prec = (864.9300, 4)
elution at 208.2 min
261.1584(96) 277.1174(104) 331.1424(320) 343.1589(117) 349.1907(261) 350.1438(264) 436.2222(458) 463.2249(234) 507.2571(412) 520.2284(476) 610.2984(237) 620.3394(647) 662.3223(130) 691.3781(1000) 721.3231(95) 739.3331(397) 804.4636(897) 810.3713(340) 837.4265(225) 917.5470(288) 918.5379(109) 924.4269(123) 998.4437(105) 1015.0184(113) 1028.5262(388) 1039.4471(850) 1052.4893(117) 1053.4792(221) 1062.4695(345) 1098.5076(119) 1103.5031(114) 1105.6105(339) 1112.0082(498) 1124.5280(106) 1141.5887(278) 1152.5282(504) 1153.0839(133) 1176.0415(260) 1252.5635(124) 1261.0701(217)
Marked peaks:
* 349.1907 = y3
* 436.2222 = y4
* 507.2571 = y5
* 620.3394 = y6
* 691.3781 = y7
* 804.4636 = y8
* 917.5470 = y9
* 1105.6105 = y11
* 350.1438 = b3
* 463.2249 = b4
* 610.2984 = b5
* 739.3331 = b6
* 810.3713 = b7
* 924.4269 = b8
* 1039.4471 = b9
* 520.2284 = b9++
* 1152.5282 = b10
* 998.4437 = b17++
* 1062.4695 = b18++
* 1112.0082 = b19++
* 1176.0415 = b20++
* 721.3231 = b6-H2O
* 1053.4792 = b18-H2O++
* 1103.5031 = b19-NH3++
* 1261.0701 = b22-H2O++
* 1124.5280 = a10
* 261.1584 = int(IF)
* 277.1174 = int(FE)
* 343.1589 = int(NDL)
Candidate: PHDIFEANDLFENTNHTQVQSTLLALASMAK as its M+1 isotope
Match probability: 90%
Chemical formula: C151H235N41O50S
Source protein: Calponin-1 (CNN1, P51911)
Order not shown by the fragments: P1-D3, F11-T17, S21-T22, M29-K31

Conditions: Organism of origin: Homo sapiens. The sample: material: saphenous vein tissue; clinical group: varicose vein; extract: 0.5 M NaCl extract. The proteins underwent trypsin digestion. The data were collected using HCD fragmentation.